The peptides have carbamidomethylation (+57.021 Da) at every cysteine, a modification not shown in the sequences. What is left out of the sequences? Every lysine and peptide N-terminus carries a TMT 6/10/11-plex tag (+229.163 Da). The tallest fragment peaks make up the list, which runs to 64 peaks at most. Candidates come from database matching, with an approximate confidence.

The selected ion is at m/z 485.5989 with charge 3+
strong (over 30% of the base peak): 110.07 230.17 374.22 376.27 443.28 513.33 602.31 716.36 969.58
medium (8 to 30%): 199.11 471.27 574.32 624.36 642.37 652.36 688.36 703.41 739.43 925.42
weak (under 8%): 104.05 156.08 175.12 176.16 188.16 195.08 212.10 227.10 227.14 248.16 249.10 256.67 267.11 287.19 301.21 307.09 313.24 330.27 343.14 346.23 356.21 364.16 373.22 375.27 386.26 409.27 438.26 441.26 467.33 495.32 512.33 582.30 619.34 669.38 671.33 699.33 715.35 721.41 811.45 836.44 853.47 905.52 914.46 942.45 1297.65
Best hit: GSPMNPEHK, very strong, 99%
Modified residues: only the fixed ones
Molecular formula: C57[13C]8H105N15[15N]2O18S
Monoisotopic mass: 1453.7753 Da
Error: -0.3 ppm
Bonds covered: 8 of 8
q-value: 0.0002
Taxon: Nematostella vectensis
Fragment ions: Imm-M at 104.05, Imm-H at 110.07, PE-28 internal at 199.11, NP internal at 212.10, PE internal at 227.10, tag ion at 230.17, EH-18 internal at 249.10, EH internal at 267.11, b1 at 287.19, PMN internal at 343.14, a2 at 346.23, b2-18 at 356.21, PEH internal at 364.16, b2 at 374.22, y1 at 376.27, a3 at 443.28, b3 at 471.27, y2-18 at 495.32, y2 at 513.33, a4 at 574.32, b4 at 602.31, y3-18 at 624.36, y3 at 642.37, a5 at 688.36, b5-17 at 699.33, b5 at 716.36, y4-18 at 721.41, y4 at 739.43, y5-17 at 836.44, y5 at 853.47, a7 at 914.46, b7-17 at 925.42, b7 at 942.45

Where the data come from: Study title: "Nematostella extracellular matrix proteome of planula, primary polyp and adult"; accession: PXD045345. The biological source of the sample is Nematostella vectensis. Recorded for this sample: material: decellularized mesoglea (extracellular matrix). The sample was digested using trypsin. Measured on Q Exactive.